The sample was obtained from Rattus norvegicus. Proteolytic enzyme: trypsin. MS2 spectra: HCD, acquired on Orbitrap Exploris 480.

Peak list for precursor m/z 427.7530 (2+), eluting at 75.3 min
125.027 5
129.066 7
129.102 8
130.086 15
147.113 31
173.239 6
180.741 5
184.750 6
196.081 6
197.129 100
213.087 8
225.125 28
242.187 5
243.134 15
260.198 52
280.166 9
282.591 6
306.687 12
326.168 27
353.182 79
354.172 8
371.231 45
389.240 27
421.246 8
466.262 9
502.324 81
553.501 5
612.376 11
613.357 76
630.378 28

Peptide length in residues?
Residues: 7.

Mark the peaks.
147.11 is y_1, 260.20 is y_2, 389.24 is y_3, 502.32 is y_4, 630.38 is y_5, 225.13 is b_2, 353.18 is b_3, 466.26 is b_4, 129.10 is y_1-H2O, 130.09 is y_1-NH3, 242.19 is y_2-H2O, 371.23 is y_3-H2O, 612.38 is y_5-H2O, 613.36 is y_5-NH3, 306.69 is y_5-H2O++, 197.13 is a_2, 243.13 is internal-LE

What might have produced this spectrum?
1) (pyro)-QLQLELK [99%]

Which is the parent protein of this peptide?
Coronin (Coro2b, F1LMV9), residues 465 to 471.

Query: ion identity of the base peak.
mz=197.129; ion=a_2; description=the first 2 residues (QL), charge 1+, minus CO

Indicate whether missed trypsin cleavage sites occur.
Count: 0.

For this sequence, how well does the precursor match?
Theoretical m/z 427.7527; mass error +0.6 ppm.